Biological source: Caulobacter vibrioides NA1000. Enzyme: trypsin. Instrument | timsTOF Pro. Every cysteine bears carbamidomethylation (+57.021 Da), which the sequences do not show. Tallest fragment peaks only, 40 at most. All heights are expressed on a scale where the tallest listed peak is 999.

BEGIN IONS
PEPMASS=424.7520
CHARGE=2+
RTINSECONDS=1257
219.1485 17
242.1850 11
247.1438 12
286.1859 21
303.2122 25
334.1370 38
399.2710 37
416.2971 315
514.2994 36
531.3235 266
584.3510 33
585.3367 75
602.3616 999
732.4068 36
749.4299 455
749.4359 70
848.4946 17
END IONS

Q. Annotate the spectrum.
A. a2 (219.1485) | internal LK (242.1850) | b2 (247.1438) | y2-NH3 (286.1859) | y2 (303.2122) | internal FAD (334.1370) | y3-NH3 (399.2710) | y3 (416.2971) | y4-NH3 (514.2994) | y4 (531.3235) | y5-H2O (584.3510) | y5-NH3 (585.3367) | y5 (602.3616) | y6-NH3 (732.4068) | y6 (749.4299) | prec (848.4946)

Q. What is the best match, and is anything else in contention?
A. VFADLKR
Assignment confidence: 99%

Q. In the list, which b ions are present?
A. b2.

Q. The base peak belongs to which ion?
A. Peak m/z 602.3616 -> y5: the last 5 residues (ADLKR), charge 1+.

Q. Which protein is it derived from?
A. 5-aminolevulinate synthase (CCNA_01417, A0A0H3C6H4), residues 22 to 28.

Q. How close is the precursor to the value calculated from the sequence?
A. The mass error is -2.5 ppm, as the calculated m/z is 424.7531.